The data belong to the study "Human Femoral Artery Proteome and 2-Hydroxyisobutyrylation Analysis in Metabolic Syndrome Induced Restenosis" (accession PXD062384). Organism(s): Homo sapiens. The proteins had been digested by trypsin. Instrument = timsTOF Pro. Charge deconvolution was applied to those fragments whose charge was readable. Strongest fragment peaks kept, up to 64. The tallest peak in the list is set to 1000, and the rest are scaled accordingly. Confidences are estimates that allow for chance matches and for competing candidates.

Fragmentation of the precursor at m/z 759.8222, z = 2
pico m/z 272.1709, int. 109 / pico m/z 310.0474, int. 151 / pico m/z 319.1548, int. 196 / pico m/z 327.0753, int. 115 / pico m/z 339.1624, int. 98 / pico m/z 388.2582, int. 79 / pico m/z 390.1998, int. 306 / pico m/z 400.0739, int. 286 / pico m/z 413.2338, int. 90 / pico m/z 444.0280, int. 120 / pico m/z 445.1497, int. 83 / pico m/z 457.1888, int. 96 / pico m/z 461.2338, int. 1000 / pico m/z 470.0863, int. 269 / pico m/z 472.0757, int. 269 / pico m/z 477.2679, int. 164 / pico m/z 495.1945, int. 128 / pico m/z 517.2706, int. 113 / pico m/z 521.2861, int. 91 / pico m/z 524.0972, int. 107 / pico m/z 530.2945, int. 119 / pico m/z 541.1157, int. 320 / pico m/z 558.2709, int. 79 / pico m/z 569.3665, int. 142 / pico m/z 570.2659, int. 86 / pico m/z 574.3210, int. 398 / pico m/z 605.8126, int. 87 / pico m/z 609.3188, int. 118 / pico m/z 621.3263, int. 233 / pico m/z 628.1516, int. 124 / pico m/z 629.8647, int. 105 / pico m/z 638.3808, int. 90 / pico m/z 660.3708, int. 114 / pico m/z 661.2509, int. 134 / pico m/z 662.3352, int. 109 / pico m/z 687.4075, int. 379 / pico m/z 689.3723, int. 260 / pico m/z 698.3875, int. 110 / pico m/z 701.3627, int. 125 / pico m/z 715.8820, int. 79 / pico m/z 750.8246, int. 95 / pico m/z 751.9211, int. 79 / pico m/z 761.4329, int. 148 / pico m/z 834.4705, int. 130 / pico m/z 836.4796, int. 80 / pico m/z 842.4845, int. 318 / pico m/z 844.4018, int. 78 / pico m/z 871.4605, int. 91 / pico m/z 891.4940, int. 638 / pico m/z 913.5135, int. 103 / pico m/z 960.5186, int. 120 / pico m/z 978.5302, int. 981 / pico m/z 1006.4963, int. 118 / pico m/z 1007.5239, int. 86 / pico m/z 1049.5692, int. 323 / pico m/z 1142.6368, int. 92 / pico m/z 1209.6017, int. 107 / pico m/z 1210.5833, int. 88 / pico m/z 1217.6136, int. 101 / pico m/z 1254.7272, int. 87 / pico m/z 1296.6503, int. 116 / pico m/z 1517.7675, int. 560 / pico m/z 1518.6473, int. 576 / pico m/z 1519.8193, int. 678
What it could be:
1) C[Cysteinyl]SC[Carbamidomethyl]ASGFLLAADGK, high, 90%
Modifications: cysteinylation on C1 and carbamidomethylation on C3
Elemental formula: C61H99N17O22S3
Monoisotopic mass: 1517.6313 Da
Precursor mass error: -0.9 ppm
Bonds covered: 10 of 13
From protein: Fibulin-2 (FBLN2, P98095)
Location: 926-939
Observed mass: 1517.630 Da
Order taken from the database: A11-K14
What each peak is: b2+ = 310.0474, y4+ = 390.1998, y5+ = 461.2338, b3+ = 470.0863, b4+ = 541.1157, y6+ = 574.3210, b5+ = 628.1516, y7+ = 687.4075, precursor-H2O++ = 750.8246, y8+ = 834.4705, y9+ = 891.4940, y10-H2O+ = 960.5186, y10+ = 978.5302, y11+ = 1049.5692, y12+ = 1209.6017, y13+ = 1296.6503, precursor+ = 1518.6473